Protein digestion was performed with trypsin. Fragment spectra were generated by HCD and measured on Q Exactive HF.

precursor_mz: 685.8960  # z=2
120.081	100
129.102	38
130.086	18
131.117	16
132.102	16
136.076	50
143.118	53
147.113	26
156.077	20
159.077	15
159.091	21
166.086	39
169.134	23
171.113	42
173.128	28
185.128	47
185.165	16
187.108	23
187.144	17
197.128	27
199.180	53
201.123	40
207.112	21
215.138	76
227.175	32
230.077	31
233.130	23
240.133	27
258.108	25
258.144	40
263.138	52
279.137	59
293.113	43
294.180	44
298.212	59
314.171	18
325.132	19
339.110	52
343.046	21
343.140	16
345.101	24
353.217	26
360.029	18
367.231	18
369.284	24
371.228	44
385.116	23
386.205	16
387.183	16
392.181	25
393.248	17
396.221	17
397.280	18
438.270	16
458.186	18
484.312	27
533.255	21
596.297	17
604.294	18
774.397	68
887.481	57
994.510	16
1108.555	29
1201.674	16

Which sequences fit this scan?
AVSLLLGLAEQEK
ID confidence: 0.99
Alternative assignments: nothing close

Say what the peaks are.
y1-H2O	129.10
y1-NH3	130.09
a2	143.12
y1	147.11
b2	171.11
b3-H2O	240.13
b3	258.14
int(LAE)	314.17
b4-H2O	353.22
b4	371.23
y3-H2O	386.21
y3-NH3	387.18
int(LLLG)	397.28
int(AEQE)	458.19
b5	484.31
y4	533.26
y5	604.29
y7	774.40
y8	887.48

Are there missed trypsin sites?
It has none.

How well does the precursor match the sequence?
Error -3.1 ppm vs. calculated m/z 685.8981.

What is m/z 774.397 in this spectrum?
m/z 774.397 is labelled y7, which refers to the last 7 residues (GLAEQEK), charge 1+.

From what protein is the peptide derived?
TELO2-interacting protein 1 homolog (TTI1, O43156), residues 154 to 166.